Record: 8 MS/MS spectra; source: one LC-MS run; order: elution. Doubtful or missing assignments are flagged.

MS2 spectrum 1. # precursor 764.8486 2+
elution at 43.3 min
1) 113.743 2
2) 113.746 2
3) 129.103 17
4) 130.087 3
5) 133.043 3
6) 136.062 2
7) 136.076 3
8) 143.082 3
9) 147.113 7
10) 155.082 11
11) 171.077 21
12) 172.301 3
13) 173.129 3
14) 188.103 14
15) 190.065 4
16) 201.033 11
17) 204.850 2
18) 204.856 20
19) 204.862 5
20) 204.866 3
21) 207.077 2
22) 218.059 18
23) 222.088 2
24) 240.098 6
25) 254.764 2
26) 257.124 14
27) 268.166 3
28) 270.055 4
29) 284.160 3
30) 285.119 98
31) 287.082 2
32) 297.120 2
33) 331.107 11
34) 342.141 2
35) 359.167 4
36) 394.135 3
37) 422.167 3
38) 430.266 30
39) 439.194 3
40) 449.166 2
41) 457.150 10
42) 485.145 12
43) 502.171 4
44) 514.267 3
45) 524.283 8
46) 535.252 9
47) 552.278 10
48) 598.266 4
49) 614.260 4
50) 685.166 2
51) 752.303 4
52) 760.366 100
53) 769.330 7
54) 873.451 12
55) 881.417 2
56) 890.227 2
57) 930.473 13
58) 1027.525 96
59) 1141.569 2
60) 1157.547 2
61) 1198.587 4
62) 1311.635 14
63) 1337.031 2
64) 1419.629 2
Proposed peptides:
* GC(+57.02)P(+15.99)GNPGLP(+15.99)GC(+57.02)P(+15.99)GLK: 0.75
Matched peaks:
1) 113.743 2 unknown
2) 113.746 2 unknown
3) 129.103 17 y1-H2O
4) 130.087 3 y1-NH3
5) 133.043 3 immonium C(cam)
6) 136.062 2 unknown
7) 136.076 3 unknown
8) 143.082 3 int P(+15.99)G-CO
9) 147.113 7 y1
10) 155.082 11 int PG
11) 171.077 21 int P(+15.99)G
12) 172.301 3 unknown
13) 173.129 3 unknown
14) 188.103 14 unknown
15) 190.065 4 a2
16) 201.033 11 unknown
17) 204.850 2 unknown
18) 204.856 20 unknown
19) 204.862 5 unknown
20) 204.866 3 unknown
21) 207.077 2 unknown
22) 218.059 18 b2
23) 222.088 2 unknown
24) 240.098 6 unknown
25) 254.764 2 unknown
26) 257.124 14 unknown
27) 268.166 3 int PGL
28) 270.055 4 unknown
29) 284.160 3 int GLP(+15.99)
30) 285.119 98 int P(+15.99)GN
31) 287.082 2 unknown
32) 297.120 2 unknown
33) 331.107 11 b3
34) 342.141 2 unknown
35) 359.167 4 unknown
36) 394.135 3 unknown
37) 422.167 3 unknown
38) 430.266 30 y4
39) 439.194 3 int P(+15.99)GNPG
40) 449.166 2 unknown
41) 457.150 10 unknown
42) 485.145 12 b5-NH3
43) 502.171 4 b5
44) 514.267 3 y10^2+
45) 524.283 8 unknown
46) 535.252 9 unknown
47) 552.278 10 int P(+15.99)GNPGL
48) 598.266 4 int PGLP(+15.99)GC(+57.02)
49) 614.260 4 int P(+15.99)GC(+57.02)P(+15.99)GL
50) 685.166 2 unknown
51) 752.303 4 b8-NH3
52) 760.366 100 y7
53) 769.330 7 b8
54) 873.451 12 y8
55) 881.417 2 unknown
56) 890.227 2 unknown
57) 930.473 13 y9
58) 1027.525 96 y10
59) 1141.569 2 y11
60) 1157.547 2 unknown
61) 1198.587 4 y12
62) 1311.635 14 y13
63) 1337.031 2 unknown
64) 1419.629 2 unknown

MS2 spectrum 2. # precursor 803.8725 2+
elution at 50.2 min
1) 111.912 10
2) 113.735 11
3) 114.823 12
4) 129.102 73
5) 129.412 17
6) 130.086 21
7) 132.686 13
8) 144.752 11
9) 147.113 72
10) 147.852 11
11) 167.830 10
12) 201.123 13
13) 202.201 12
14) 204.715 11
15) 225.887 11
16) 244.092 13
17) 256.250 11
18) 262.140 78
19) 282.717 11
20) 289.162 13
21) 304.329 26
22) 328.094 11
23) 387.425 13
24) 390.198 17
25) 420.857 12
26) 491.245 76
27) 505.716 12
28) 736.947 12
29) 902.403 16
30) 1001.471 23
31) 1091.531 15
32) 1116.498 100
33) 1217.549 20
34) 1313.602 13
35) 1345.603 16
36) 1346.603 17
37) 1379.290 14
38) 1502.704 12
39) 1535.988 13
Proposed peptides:
* DLIRDECGVDTQDK: 0.90
Mods: none; Mass error: -0.0 ppm
Matched peaks:
1) 111.912 10 unknown
2) 113.735 11 unknown
3) 114.823 12 unknown
4) 129.102 73 y1-H2O
5) 129.412 17 unknown
6) 130.086 21 y1-NH3
7) 132.686 13 unknown
8) 144.752 11 unknown
9) 147.113 72 y1
10) 147.852 11 unknown
11) 167.830 10 unknown
12) 201.123 13 a2
13) 202.201 12 unknown
14) 204.715 11 unknown
15) 225.887 11 unknown
16) 244.092 13 int QD
17) 256.250 11 unknown
18) 262.140 78 y2
19) 282.717 11 unknown
20) 289.162 13 unknown
21) 304.329 26 unknown
22) 328.094 11 unknown
23) 387.425 13 unknown
24) 390.198 17 y3
25) 420.857 12 unknown
26) 491.245 76 y4
27) 505.716 12 unknown
28) 736.947 12 unknown
29) 902.403 16 b8
30) 1001.471 23 b9
31) 1091.531 15 unknown
32) 1116.498 100 b10
33) 1217.549 20 b11
34) 1313.602 13 unknown
35) 1345.603 16 b12
36) 1346.603 17 b12 isotope
37) 1379.290 14 unknown
38) 1502.704 12 unknown
39) 1535.988 13 unknown

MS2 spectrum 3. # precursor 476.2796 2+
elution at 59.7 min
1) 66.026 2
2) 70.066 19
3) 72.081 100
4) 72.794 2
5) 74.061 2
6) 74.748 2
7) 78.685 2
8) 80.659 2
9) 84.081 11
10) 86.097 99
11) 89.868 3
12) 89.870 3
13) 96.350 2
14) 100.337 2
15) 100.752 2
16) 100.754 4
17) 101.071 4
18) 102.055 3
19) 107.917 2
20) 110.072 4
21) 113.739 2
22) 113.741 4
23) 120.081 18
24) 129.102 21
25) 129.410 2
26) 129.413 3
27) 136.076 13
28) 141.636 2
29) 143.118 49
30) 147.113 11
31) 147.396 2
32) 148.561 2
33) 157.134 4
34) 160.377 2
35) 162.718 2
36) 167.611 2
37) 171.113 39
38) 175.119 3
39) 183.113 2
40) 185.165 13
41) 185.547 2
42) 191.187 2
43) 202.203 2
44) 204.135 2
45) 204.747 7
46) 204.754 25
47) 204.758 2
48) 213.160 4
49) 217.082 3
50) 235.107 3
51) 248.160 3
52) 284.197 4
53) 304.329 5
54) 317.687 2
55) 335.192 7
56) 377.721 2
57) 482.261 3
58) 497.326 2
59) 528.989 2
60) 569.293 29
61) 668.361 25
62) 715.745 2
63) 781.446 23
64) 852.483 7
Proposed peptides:
* VALVSFSTK: 0.75
Matched peaks:
1) 66.026 2 unknown
2) 70.066 19 unknown
3) 72.081 100 immonium V
4) 72.794 2 unknown
5) 74.061 2 immonium T
6) 74.748 2 unknown
7) 78.685 2 unknown
8) 80.659 2 unknown
9) 84.081 11 immonium K-NH3
10) 86.097 99 immonium L/I
11) 89.868 3 unknown
12) 89.870 3 unknown
13) 96.350 2 unknown
14) 100.337 2 unknown
15) 100.752 2 unknown
16) 100.754 4 unknown
17) 101.071 4 unknown
18) 102.055 3 unknown
19) 107.917 2 unknown
20) 110.072 4 unknown
21) 113.739 2 unknown
22) 113.741 4 unknown
23) 120.081 18 immonium F
24) 129.102 21 y1-H2O
25) 129.410 2 unknown
26) 129.413 3 unknown
27) 136.076 13 unknown
28) 141.636 2 unknown
29) 143.118 49 a2
30) 147.113 11 y1
31) 147.396 2 unknown
32) 148.561 2 unknown
33) 157.134 4 unknown
34) 160.377 2 unknown
35) 162.718 2 unknown
36) 167.611 2 unknown
37) 171.113 39 b2
38) 175.119 3 unknown
39) 183.113 2 unknown
40) 185.165 13 int LV-CO
41) 185.547 2 unknown
42) 191.187 2 unknown
43) 202.203 2 unknown
44) 204.135 2 unknown
45) 204.747 7 unknown
46) 204.754 25 unknown
47) 204.758 2 unknown
48) 213.160 4 int LV
49) 217.082 3 unknown
50) 235.107 3 int SF
51) 248.160 3 y2
52) 284.197 4 b3
53) 304.329 5 unknown
54) 317.687 2 unknown
55) 335.192 7 y3
56) 377.721 2 unknown
57) 482.261 3 y4
58) 497.326 2 unknown
59) 528.989 2 unknown
60) 569.293 29 y5
61) 668.361 25 y6
62) 715.745 2 unknown
63) 781.446 23 y7
64) 852.483 7 y8

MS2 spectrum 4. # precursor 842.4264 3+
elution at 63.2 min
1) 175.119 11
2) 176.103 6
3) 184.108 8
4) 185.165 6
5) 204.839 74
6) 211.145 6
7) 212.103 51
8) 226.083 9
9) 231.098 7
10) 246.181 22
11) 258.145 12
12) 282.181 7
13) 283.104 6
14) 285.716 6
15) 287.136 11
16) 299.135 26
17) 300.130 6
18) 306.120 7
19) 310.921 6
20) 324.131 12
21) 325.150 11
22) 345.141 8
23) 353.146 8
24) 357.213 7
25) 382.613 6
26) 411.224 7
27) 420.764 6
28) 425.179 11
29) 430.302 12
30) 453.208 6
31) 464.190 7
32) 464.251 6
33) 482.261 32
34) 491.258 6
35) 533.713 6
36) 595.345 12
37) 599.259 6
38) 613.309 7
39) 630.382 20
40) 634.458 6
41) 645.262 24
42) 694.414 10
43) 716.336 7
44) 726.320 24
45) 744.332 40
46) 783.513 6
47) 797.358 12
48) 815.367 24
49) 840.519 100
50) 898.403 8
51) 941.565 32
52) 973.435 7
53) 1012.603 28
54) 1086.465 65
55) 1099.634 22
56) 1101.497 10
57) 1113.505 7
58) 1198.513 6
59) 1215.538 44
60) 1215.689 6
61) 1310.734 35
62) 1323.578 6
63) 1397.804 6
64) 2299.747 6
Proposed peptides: unknown

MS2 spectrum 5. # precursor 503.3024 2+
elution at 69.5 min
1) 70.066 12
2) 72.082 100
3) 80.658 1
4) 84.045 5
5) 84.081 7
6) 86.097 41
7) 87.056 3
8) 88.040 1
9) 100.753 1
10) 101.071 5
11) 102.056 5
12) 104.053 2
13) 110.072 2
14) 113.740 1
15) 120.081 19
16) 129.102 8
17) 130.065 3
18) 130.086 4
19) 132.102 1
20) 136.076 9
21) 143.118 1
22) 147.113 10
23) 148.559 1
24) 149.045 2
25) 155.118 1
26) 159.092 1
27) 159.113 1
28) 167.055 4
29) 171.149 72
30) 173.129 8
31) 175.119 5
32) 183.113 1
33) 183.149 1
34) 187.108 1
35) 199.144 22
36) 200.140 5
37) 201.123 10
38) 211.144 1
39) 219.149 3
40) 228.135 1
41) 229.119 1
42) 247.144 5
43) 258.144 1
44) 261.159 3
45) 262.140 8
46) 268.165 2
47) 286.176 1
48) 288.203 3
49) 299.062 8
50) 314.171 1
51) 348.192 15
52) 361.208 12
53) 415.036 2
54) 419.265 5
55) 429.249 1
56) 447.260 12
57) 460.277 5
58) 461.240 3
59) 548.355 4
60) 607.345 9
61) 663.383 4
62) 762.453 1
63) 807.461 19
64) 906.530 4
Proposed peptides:
* VVSIFVVDK: 0.99
Mods: none; Mass error: -0.4 ppm
Matched peaks:
1) 70.066 12 unknown
2) 72.082 100 immonium V
3) 80.658 1 unknown
4) 84.045 5 unknown
5) 84.081 7 immonium K-NH3
6) 86.097 41 immonium L/I
7) 87.056 3 unknown
8) 88.040 1 immonium D
9) 100.753 1 unknown
10) 101.071 5 unknown
11) 102.056 5 unknown
12) 104.053 2 unknown
13) 110.072 2 unknown
14) 113.740 1 unknown
15) 120.081 19 immonium F
16) 129.102 8 y1-H2O
17) 130.065 3 unknown
18) 130.086 4 y1-NH3
19) 132.102 1 unknown
20) 136.076 9 unknown
21) 143.118 1 unknown
22) 147.113 10 y1
23) 148.559 1 unknown
24) 149.045 2 unknown
25) 155.118 1 unknown
26) 159.092 1 unknown
27) 159.113 1 int VS-CO
28) 167.055 4 unknown
29) 171.149 72 a2
30) 173.129 8 int SI-CO
31) 175.119 5 unknown
32) 183.113 1 int SI-H2O
33) 183.149 1 unknown
34) 187.108 1 int VS
35) 199.144 22 b2
36) 200.140 5 unknown
37) 201.123 10 int SI
38) 211.144 1 unknown
39) 219.149 3 int FV-CO
40) 228.135 1 unknown
41) 229.119 1 unknown
42) 247.144 5 int FV
43) 258.144 1 unknown
44) 261.159 3 int IF
45) 262.140 8 y2
46) 268.165 2 b3-H2O
47) 286.176 1 b3
48) 288.203 3 unknown
49) 299.062 8 unknown
50) 314.171 1 int VVD
51) 348.192 15 int SIF
52) 361.208 12 y3
53) 415.036 2 unknown
54) 419.265 5 unknown
55) 429.249 1 unknown
56) 447.260 12 int VSIF
57) 460.277 5 y4
58) 461.240 3 int FVVD
59) 548.355 4 unknown
60) 607.345 9 y5
61) 663.383 4 unknown
62) 762.453 1 unknown
63) 807.461 19 y7
64) 906.530 4 y8

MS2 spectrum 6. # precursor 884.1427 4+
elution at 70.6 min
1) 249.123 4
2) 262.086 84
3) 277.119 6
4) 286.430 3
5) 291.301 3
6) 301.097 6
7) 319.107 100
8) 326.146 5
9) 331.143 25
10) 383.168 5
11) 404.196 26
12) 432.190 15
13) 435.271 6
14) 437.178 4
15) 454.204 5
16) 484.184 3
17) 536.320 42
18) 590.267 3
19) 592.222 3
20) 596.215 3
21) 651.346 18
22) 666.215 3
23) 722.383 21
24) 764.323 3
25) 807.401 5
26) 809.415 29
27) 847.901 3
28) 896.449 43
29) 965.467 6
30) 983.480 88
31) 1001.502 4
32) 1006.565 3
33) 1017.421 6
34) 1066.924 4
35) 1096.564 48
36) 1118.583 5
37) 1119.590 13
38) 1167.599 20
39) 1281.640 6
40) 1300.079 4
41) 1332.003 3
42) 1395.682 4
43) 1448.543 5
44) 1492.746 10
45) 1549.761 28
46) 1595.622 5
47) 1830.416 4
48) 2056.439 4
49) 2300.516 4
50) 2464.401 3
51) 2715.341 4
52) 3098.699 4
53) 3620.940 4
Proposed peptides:
* TC(+57.02)GLC(+57.02)GTYNHNSNDDFKGPNNALSSSADTFLR: 0.75
Matched peaks:
1) 249.123 4 int TF
2) 262.086 84 b2
3) 277.119 6 unknown
4) 286.430 3 unknown
5) 291.301 3 unknown
6) 301.097 6 b3-H2O
7) 319.107 100 b3
8) 326.146 5 int PNN
9) 331.143 25 int C(+57.02)GL
10) 383.168 5 int GPNN
11) 404.196 26 a4
12) 432.190 15 b4
13) 435.271 6 y3
14) 437.178 4 unknown
15) 454.204 5 unknown
16) 484.184 3 unknown
17) 536.320 42 y4
18) 590.267 3 unknown
19) 592.222 3 b5
20) 596.215 3 unknown
21) 651.346 18 y5
22) 666.215 3 unknown
23) 722.383 21 y6
24) 764.323 3 unknown
25) 807.401 5 unknown
26) 809.415 29 y7
27) 847.901 3 unknown
28) 896.449 43 y8
29) 965.467 6 y9-H2O
30) 983.480 88 y9
31) 1001.502 4 unknown
32) 1006.565 3 unknown
33) 1017.421 6 unknown
34) 1066.924 4 unknown
35) 1096.564 48 y10
36) 1118.583 5 unknown
37) 1119.590 13 unknown
38) 1167.599 20 y11
39) 1281.640 6 y12
40) 1300.079 4 unknown
41) 1332.003 3 unknown
42) 1395.682 4 y13
43) 1448.543 5 unknown
44) 1492.746 10 y14
45) 1549.761 28 y15
46) 1595.622 5 unknown
47) 1830.416 4 unknown
48) 2056.439 4 unknown
49) 2300.516 4 unknown
50) 2464.401 3 unknown
51) 2715.341 4 unknown
52) 3098.699 4 unknown
53) 3620.940 4 unknown

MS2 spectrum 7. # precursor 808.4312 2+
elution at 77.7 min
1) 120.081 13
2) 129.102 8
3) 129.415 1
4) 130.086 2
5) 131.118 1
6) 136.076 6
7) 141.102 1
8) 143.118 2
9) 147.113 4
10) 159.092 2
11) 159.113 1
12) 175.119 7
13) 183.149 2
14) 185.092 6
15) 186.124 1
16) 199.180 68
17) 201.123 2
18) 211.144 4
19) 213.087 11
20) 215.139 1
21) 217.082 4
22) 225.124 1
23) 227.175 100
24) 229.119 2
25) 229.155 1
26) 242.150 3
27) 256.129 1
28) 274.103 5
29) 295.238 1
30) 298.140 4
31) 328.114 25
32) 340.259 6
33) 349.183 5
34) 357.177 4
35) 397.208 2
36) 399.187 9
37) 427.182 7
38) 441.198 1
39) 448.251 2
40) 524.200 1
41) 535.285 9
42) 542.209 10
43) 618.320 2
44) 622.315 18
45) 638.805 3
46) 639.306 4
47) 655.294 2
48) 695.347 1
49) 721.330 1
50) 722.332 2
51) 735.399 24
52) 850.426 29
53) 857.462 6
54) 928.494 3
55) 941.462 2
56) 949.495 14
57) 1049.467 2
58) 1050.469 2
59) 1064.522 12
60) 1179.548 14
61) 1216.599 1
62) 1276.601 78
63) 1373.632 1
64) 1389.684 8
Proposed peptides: none found

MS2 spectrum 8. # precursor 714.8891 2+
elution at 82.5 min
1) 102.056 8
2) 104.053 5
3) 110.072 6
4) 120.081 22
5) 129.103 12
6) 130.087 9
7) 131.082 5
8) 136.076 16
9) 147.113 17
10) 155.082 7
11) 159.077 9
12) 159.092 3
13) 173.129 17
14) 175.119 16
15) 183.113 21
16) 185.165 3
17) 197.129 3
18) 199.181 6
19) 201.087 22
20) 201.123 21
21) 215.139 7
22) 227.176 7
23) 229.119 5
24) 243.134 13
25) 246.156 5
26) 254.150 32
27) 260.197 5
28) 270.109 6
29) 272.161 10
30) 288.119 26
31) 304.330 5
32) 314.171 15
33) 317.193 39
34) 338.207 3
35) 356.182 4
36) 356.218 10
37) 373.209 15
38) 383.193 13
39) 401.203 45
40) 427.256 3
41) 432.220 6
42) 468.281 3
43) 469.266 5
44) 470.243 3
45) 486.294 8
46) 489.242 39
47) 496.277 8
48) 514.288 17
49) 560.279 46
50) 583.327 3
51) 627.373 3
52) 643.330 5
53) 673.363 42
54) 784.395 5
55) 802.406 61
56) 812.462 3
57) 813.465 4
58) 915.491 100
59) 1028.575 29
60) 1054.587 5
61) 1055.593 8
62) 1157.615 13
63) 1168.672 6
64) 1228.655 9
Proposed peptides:
* ISAEIEQ(+0.98)ALQVAR: 0.70
Matched peaks:
1) 102.056 8 immonium E
2) 104.053 5 unknown
3) 110.072 6 unknown
4) 120.081 22 unknown
5) 129.103 12 unknown
6) 130.087 9 unknown
7) 131.082 5 unknown
8) 136.076 16 unknown
9) 147.113 17 unknown
10) 155.082 7 unknown
11) 159.077 9 unknown
12) 159.092 3 unknown
13) 173.129 17 a2
14) 175.119 16 y1
15) 183.113 21 b2-H2O
16) 185.165 3 unknown
17) 197.129 3 unknown
18) 199.181 6 unknown
19) 201.087 22 unknown
20) 201.123 21 b2
21) 215.139 7 unknown
22) 227.176 7 unknown
23) 229.119 5 unknown
24) 243.134 13 unknown
25) 246.156 5 y2
26) 254.150 32 b3-H2O
27) 260.197 5 unknown
28) 270.109 6 int SAE-H2O
29) 272.161 10 b3
30) 288.119 26 int SAE
31) 304.330 5 unknown
32) 314.171 15 int AEI
33) 317.193 39 unknown
34) 338.207 3 unknown
35) 356.182 4 unknown
36) 356.218 10 unknown
37) 373.209 15 a4
38) 383.193 13 b4-H2O
39) 401.203 45 b4
40) 427.256 3 unknown
41) 432.220 6 unknown
42) 468.281 3 unknown
43) 469.266 5 unknown
44) 470.243 3 unknown
45) 486.294 8 a5
46) 489.242 39 unknown
47) 496.277 8 b5-H2O
48) 514.288 17 b5
49) 560.279 46 unknown
50) 583.327 3 unknown
51) 627.373 3 unknown
52) 643.330 5 b6
53) 673.363 42 unknown
54) 784.395 5 unknown
55) 802.406 61 unknown
56) 812.462 3 unknown
57) 813.465 4 unknown
58) 915.491 100 y8
59) 1028.575 29 y9
60) 1054.587 5 unknown
61) 1055.593 8 unknown
62) 1157.615 13 y10
63) 1168.672 6 unknown
64) 1228.655 9 y11

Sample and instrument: Protein digestion was performed with trypsin. The data come from Q Exactive.